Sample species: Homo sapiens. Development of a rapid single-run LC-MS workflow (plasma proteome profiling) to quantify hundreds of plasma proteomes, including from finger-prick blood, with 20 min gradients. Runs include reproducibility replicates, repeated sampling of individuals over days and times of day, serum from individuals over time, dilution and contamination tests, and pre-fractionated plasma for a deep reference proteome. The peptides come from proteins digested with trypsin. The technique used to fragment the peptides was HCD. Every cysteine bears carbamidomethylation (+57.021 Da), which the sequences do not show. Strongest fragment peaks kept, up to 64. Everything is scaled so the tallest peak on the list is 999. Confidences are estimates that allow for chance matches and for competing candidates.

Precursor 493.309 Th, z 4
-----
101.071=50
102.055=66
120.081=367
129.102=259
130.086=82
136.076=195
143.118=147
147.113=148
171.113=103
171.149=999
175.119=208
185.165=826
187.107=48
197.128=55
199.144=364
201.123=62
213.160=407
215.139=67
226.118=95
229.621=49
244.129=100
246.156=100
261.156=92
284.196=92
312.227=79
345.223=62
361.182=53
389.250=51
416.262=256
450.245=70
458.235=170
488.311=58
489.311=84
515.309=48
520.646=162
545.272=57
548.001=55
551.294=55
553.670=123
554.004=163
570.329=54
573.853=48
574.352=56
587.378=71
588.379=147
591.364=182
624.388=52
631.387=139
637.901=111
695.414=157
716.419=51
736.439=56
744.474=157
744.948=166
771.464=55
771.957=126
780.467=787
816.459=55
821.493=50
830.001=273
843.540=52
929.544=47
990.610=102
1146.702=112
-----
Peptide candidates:
#1 VVLVAVDKGVFVLNKKNK, probability 99%
Mods: none
Molecular formula: C92H160N24O23
Calculated monoisotopic mass: 1969.2088 Da
Matched intensity: 75%
Species: Homo sapiens
What each peak is: y1 = 147.113, y2 = 261.156, y3 = 389.250, y5 = 631.387, y6 = 744.474, y7 = 843.540, y8 = 990.610, y10 = 1146.702, y10^2+ = 573.853, y11^2+ = 637.901, y12^2+ = 695.414, y13^2+ = 744.948, y14^2+ = 780.467, y14^3+ = 520.646, y15^2+ = 830.001, y15^3+ = 553.670, y16^3+ = 591.364, y17^3+ = 624.388, b2 = 199.144, b3 = 312.227, y1-H2O = 129.102, y1-NH3 = 130.086, y2-NH3 = 244.129, y13-NH3^2+ = 736.439, y14-H2O^2+ = 771.464, y14-NH3^2+ = 771.957, y15-NH3^2+ = 821.493, a2 = 171.149, int(VA-CO) = 143.118, int(VA) = 171.113, int(VL-CO) = 185.165, int(VL) = 213.160, int(LVA) = 284.196, F immonium = 120.081, y15^3+ 13C = 554.004, y10^2+ 13C = 574.352